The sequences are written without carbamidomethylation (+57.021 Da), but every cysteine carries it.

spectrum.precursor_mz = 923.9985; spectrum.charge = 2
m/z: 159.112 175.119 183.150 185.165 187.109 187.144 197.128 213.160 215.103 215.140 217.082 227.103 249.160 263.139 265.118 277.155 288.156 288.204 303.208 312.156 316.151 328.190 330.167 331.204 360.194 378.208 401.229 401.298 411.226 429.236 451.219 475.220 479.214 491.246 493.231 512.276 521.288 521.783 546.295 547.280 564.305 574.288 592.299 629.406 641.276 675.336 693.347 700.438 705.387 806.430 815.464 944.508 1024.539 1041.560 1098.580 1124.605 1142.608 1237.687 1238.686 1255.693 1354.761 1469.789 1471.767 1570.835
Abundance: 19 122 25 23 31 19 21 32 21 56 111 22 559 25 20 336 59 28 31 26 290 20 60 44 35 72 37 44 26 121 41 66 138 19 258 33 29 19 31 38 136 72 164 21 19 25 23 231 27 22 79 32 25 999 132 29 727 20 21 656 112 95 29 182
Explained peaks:
  175.119 y1
  185.165 VI-CO internal
  187.109 DV-CO internal
  187.144 IT-CO internal
  197.128 IT-H2O internal
  213.160 VI internal
  215.103 DV internal
  215.140 IT internal
  217.082 TD internal
  227.103 PE internal
  249.160 a2
  277.155 b2
  288.204 y2
  312.156 ITD-H2O internal
  316.151 TDV internal
  328.190 DVI internal
  330.167 ITD internal
  360.194 b3-H2O
  378.208 b3
  429.236 ITDV internal
  475.220 b4-H2O
  493.231 b4
  512.276 y9-H2O++
  521.288 y9++
  564.305 a5
  574.288 b5-H2O
  592.299 b5
  629.406 y5
  641.276 PEDAVE internal
  700.438 y6
  705.387 b6
  806.430 b7
  815.464 y7
  944.508 y8
  1024.539 y9-NH3
  1041.560 y9
  1124.605 y10-H2O
  1142.608 y10
  1237.687 y11-H2O
  1238.686 y11-H2O iso1
  1255.693 y11
  1354.761 y12
  1469.789 y13
  1570.835 y14
Possible sequences:
1) YITDVITPEDAVELLR (0.99)
Modifications: none
Elemental formula: C83H135N19O28
Calculated mass: 1845.9724 Da
Mass error: +5.4 ppm
Explained intensity: 88%
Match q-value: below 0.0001
From protein: Mitochondrial enolase superfamily member 1 (A0A8R1WM62)
Location: 157-172
Measured neutral mass: 1845.982 Da
Stretches of unproven order: Y1-I2, V12-L14

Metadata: Sample species: Bombyx mori. Experimental condition: material: whole animal; time: pupa, day 3 post-pupation; stage: pupa. Proteins were digested with trypsin. MS/MS on Orbitrap Exploris 480, fragmentation by HCD.